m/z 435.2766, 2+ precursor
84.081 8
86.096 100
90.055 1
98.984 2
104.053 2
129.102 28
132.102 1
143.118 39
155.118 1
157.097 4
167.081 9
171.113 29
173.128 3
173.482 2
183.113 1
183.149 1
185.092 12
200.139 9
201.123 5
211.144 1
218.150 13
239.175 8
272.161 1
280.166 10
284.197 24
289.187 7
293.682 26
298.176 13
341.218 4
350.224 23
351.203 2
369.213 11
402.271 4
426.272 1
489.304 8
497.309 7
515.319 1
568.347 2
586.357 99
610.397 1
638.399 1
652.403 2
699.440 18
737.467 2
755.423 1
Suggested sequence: GLLPSLAKA
Confidence: 99%
Modifications: none
Chemical formula: C40H72N10O11
Calculated mass: 868.5382 Da
Bond coverage: 7 of 8
Observed mass: 868.539 Da
Order not fixed by the main ion series: G1-L2
Assigned peaks: 84.081 (imm(K-NH3)) | 86.096 (imm(L/I)) | 90.055 (y1) | 143.118 (a2) | 157.097 (internal-PS-CO) | 167.081 (internal-PS-H2O) | 171.113 (b2) | 183.149 (internal-LP-CO) | 185.092 (internal-PS) | 200.139 (y2-H2O) | 201.123 (y2-NH3) | 211.144 (internal-LP) | 218.150 (y2) | 272.161 (y3-NH3) | 280.166 (internal-LPS-H2O) | 284.197 (b3) | 289.187 (y3) | 293.682 (y6++) | 298.176 (internal-LPS) | 341.218 (y7-H2O++) | 350.224 (y7++) | 369.213 (internal-PSLA) | 402.271 (y4) | 426.272 (prec-H2O++) | 489.304 (y5) | 497.309 (internal-PSLAK) | 568.347 (y6-H2O) | 586.357 (y6) | 652.403 (b7) | 699.440 (y7)

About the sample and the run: The biological material was derived from Homo sapiens. Experimental condition: run type: fraction series; strain: SK-N-MC expressing HLA-A*02:01; material: cells; health: Ewing sarcoma; treatment: interferon gamma; dose: 100 IU/mL; time: 24 h; extract: HLA class I peptides (bb7.2 immunoprecipitation); fraction: 2. Data were acquired on peptides that had not been treated with a protease. The spectra come from Orbitrap Fusion, and fragmentation was by HCD.